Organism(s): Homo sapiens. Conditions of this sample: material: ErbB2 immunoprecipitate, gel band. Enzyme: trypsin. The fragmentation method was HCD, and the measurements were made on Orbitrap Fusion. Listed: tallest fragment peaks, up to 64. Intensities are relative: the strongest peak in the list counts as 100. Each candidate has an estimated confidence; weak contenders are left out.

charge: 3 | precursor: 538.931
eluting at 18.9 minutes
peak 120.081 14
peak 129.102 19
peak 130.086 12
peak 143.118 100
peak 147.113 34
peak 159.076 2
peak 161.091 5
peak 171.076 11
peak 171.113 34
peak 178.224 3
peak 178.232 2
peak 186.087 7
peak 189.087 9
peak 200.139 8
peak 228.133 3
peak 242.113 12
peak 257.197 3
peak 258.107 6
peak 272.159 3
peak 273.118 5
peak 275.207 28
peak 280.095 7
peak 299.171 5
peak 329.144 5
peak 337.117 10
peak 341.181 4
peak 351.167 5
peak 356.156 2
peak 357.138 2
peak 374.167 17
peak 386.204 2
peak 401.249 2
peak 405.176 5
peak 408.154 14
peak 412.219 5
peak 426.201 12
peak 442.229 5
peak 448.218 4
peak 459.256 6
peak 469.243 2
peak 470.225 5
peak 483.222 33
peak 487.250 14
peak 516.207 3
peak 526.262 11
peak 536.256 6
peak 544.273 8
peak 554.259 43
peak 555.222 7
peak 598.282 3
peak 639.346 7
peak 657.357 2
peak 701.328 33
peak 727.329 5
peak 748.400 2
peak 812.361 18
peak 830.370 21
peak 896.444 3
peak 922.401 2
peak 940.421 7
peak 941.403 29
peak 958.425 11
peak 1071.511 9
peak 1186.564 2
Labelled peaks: imm(F) = 120.081 | y1-18 = 129.102 | y1-17 = 130.086 | a2 = 143.118 | y1 = 147.113 | SA internal = 159.076 | TS-28 internal = 161.091 | TS-18 internal = 171.076 | b2 = 171.113 | AN internal = 186.087 | TS internal = 189.087 | NI-28 internal = 200.139 | NI internal = 228.133 | y4^2+ = 242.113 | y2-18 = 257.197 | QE internal = 258.107 | b3 = 272.159 | SAN internal = 273.118 | y2 = 275.207 | C[Trioxidation]K internal = 280.095 | ANI internal = 299.171 | GC[Trioxidation]K internal = 337.117 | b4-18 = 341.181 | y6^2+ = 351.167 | TSAN internal = 374.167 | SANI internal = 386.204 | QEF internal = 405.176 | AGC[Trioxidation]K internal = 408.154 | b5-18 = 412.219 | y3 = 426.201 | y4 = 483.222 | b6-18 = 526.262 | y9^2+ = 536.256 | b6 = 544.273 | y5 = 554.259 | b7-18 = 639.346 | b7 = 657.357 | y6 = 701.328 | y7-18 = 812.361 | y7 = 830.370 | b9-18 = 896.444 | y8-18 = 940.421 | y8-17 = 941.403 | y8 = 958.425 | y9 = 1071.511
Sequence: AVTSANIQEFAGC[Trioxidation]KK
Certainty: 0.85
Modifications: trioxidation on C13
Intensity explained: 90%
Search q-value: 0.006
Protein match: Receptor tyrosine-protein kinase erbB-2 (ERBB2, P04626)
Location: 355-369
Species: Homo sapiens